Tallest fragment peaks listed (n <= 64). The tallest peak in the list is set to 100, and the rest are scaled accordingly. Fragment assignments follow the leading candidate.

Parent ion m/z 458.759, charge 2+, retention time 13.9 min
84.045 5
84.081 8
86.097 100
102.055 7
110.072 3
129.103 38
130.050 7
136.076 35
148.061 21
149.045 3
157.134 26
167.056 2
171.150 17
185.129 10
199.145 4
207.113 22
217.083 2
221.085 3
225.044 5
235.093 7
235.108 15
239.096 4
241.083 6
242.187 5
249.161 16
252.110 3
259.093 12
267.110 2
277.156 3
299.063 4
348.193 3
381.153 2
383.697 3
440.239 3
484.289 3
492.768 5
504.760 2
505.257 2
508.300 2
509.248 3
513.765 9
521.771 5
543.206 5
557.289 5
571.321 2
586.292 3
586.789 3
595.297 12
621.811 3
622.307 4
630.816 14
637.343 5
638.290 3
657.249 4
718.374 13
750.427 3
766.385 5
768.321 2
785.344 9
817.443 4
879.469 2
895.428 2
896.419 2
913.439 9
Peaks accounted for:
84.05 → Imm-E-18
84.08 → Imm-K-17
102.06 → Imm-E
130.05 → y(1)-18
148.06 → y(1)
171.15 → a(2)
199.15 → b(2)
217.08 → y(2)-18
235.09 → y(2)
718.37 → y(7)
817.44 → y(8)
Peptide call: VVKVGQASE - 0.90
Chemical formula: C39H69N11O14; Theoretical neutral mass: 915.5025 Da; Bond coverage: 4 of 8; Protein match: Cell division cycle 5-like protein (CDC5L, Q99459); Taxon: Homo sapiens; Observed mass: 915.503 Da

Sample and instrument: Biological source: Homo sapiens. The digest was prepared with Glu-C. Peptides were fragmented with HCD and the spectra were recorded on Orbitrap Fusion Lumos.